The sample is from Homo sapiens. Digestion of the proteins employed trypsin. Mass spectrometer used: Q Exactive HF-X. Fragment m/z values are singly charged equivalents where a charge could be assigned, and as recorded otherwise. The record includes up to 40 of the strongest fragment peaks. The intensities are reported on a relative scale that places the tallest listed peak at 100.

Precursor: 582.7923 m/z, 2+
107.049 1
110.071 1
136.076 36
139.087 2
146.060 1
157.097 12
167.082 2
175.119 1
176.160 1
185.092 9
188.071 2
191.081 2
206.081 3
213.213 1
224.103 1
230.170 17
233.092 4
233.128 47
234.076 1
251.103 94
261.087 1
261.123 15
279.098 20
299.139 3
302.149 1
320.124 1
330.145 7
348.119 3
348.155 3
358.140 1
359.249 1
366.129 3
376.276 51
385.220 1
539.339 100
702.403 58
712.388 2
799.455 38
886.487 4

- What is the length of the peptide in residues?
  The peptide is 7 residues long.

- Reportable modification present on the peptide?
  Modified: yes (a TMT 6/10/11-plex tag on K7).

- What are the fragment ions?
  - y1, 376.276
- y2, 539.339
- y3, 702.403
- y4, 799.455
- y5, 886.487
- b2, 279.098
- b3, 366.129
- y1-17, 359.249
- b2-18, 261.087
- b3-18, 348.119
- a2, 251.103
- internal-SP-28, 157.097
- internal-SP-18, 167.082
- internal-SP, 185.092
- internal-PY-28, 233.128
- internal-PY, 261.123
- internal-YSP-18, 330.145
- internal-YSP, 348.155
- immonium Y, 136.076
- cleaved tag, 230.170

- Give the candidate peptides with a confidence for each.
  DYSPYYK[+229.1629] (very strong)

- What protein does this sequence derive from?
  Keratin, type I cytoskeletal 13 (KRT13, P13646), residues 151 to 157.